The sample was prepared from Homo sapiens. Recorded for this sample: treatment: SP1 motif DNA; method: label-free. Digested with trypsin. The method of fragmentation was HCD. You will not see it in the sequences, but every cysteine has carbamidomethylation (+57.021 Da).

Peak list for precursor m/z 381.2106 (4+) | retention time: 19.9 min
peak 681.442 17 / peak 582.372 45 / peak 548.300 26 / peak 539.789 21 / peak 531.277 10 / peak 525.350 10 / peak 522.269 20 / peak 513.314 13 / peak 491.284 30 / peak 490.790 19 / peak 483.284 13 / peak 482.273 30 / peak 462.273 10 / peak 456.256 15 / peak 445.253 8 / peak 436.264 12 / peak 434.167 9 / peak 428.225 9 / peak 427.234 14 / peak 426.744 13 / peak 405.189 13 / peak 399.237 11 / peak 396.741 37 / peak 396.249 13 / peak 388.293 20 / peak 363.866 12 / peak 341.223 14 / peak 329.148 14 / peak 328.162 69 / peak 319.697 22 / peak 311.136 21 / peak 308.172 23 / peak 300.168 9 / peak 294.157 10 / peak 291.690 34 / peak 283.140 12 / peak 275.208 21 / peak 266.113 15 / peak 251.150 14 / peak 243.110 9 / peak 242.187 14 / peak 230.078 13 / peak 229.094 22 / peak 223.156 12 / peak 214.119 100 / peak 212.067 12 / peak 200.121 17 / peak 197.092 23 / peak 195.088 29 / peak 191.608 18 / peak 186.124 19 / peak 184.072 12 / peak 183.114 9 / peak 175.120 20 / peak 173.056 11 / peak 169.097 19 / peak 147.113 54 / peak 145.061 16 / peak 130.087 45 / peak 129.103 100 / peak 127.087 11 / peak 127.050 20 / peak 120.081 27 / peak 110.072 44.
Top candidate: VNNVN(+0.98)GNQVGHLKK - 95%
Modifications: deamidation on N5 | Molecular formula: C64H108N22O21 | Explained intensity: 71% | Species: Homo sapiens | Residues the ladder does not order: V1-N2, N7-Q8
Explained peaks: 110.072 H immonium, 129.103 y1-H2O, 130.087 y1-NH3, 145.061 internal-N(+0.98)G-CO, 147.113 y1, 173.056 internal-N(+0.98)G, 186.124 a2, 195.088 internal-GH, 197.092 b2-NH3, 214.119 b2, 223.156 internal-HL-CO, 229.094 internal-NN, 242.187 internal-LK, 243.110 internal-NQ, 251.150 internal-HL, 275.208 y2, 291.690 y5²⁺, 294.157 internal-VGH, 300.168 a3, 308.172 internal-GHL, 311.136 b3-NH3, 328.162 b3, 329.148 internal-NVN(+0.98), 341.223 y6²⁺, 388.293 y3, 396.741 y7-NH3²⁺, 399.237 a4, 427.234 b4, 436.264 internal-GHLK, 462.273 y8²⁺, 482.273 y9-NH3²⁺, 490.790 y9²⁺, 525.350 y4, 539.789 y10-NH3²⁺, 548.300 y10²⁺, 582.372 y5, 681.442 y6